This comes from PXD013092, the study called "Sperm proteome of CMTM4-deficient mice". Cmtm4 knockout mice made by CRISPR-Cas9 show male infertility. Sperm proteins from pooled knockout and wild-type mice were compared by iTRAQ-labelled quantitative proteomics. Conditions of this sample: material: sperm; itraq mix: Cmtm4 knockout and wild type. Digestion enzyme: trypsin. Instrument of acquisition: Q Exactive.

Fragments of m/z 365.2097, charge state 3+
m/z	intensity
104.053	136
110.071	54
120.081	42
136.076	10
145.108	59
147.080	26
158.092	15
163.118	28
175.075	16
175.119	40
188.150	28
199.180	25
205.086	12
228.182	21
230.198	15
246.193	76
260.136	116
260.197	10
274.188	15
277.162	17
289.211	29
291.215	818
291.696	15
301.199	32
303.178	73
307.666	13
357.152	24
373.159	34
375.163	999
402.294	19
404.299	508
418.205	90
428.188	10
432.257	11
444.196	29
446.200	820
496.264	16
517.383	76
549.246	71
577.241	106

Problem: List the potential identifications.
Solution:
* (itraq4)-DDAMLLK(itraq4) - 0.99

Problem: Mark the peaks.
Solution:
375.163 b2
446.200 b3
291.215 y1
404.299 y2
104.053 imm(M)
260.136 b1
577.241 b4
418.205 a3
517.383 y3
549.246 a4
145.108 whole tag
357.152 b2-H2O
274.188 y1-NH3
428.188 b3-H2O

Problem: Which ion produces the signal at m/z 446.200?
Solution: Ion: b3. m/z: 446.200. Corresponds to the first 3 residues (DDA), charge 1+.